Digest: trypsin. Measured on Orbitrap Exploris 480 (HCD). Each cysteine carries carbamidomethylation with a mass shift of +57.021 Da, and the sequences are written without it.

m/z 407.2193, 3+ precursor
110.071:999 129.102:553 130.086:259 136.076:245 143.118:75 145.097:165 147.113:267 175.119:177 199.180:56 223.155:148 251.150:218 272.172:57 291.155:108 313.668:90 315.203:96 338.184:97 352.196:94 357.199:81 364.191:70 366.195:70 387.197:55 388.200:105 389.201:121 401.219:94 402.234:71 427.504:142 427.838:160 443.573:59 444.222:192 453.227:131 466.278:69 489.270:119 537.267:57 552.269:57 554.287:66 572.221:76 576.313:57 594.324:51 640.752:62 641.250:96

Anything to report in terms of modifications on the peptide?
No reportable modification.

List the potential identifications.
HLLETHSSPAK
Assignment confidence: confident

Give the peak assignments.
y1 at 147.113 | y3 at 315.203 | y4 at 402.234 | y5 at 489.270 | y6²⁺ at 313.668 | y7²⁺ at 364.191 | b2 at 251.150 | b5 at 594.324 | b6²⁺ at 366.195 | b8²⁺ at 453.227 | b10²⁺ at 537.267 | y1-H2O at 129.102 | y1-NH3 at 130.086 | b5-H2O at 576.313 | b8-H2O²⁺ at 444.222 | a2 at 223.155 | prec-H2O³⁺ at 401.219 | imm H at 110.071

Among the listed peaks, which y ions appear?
y1, y3, y4, y5, y6 and y7.

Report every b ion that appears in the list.
b2, b5, b6, b8 and b10.